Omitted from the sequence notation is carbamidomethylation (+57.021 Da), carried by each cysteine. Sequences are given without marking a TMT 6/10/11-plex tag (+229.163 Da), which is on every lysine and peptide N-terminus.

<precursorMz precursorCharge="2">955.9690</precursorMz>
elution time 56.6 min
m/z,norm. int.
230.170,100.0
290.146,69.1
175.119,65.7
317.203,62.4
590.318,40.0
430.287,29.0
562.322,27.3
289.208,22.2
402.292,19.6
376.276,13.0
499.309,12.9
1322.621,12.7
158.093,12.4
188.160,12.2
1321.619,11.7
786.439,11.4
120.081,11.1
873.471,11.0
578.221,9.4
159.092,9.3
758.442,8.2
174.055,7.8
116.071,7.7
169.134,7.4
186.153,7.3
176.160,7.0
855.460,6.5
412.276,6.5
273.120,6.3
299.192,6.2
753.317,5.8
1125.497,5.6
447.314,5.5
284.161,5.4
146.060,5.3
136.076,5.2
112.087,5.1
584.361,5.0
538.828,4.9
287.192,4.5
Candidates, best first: {"SLCPVSWVSAW(kyn)DDR": "85%", "another sequence or form": "15%"}
Formula: C81[13C]4H128N21[15N]O26S | Precursor error: +2.0 ppm | Intensity explained: 82% | Bond coverage: 8 of 13 | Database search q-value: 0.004 | From protein: Cytochrome c oxidase subunit 6B1 (Cox6b1, P56391) | Protein positions: 63-76 | Stretches of unproven order: P4-V5, W7-V8, S9-D12
Identified fragments:
imm R-NH3	112.087
y1-NH3	158.093
imm W	159.092
y1	175.119
tag ion	230.170
y2-NH3	273.120
int(PVS)	284.161
a1	289.208
y2	290.146
b1	317.203
a2	402.292
b2-H2O	412.276
b2	430.287
a3	562.322
y4-NH3	578.221
b3	590.318
y6	753.317
a5	758.442
b5	786.439
b6-H2O	855.460
b6	873.471
y9	1125.497
y11	1321.619
y11+i	1322.621

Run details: This sample is of Mus musculus origin. Experimental condition: strain: C57BL/6 background; material: tibialis anterior muscle; health: mixed: healthy and Duchenne muscular dystrophy models; time: 16 weeks of age; multiplexed genotypes: wild type, mdx, mdx52 (3 mice each); fraction: IEF fraction 33. The proteins had been digested by trypsin. Fragmentation by HCD; spectra measured on Q Exactive.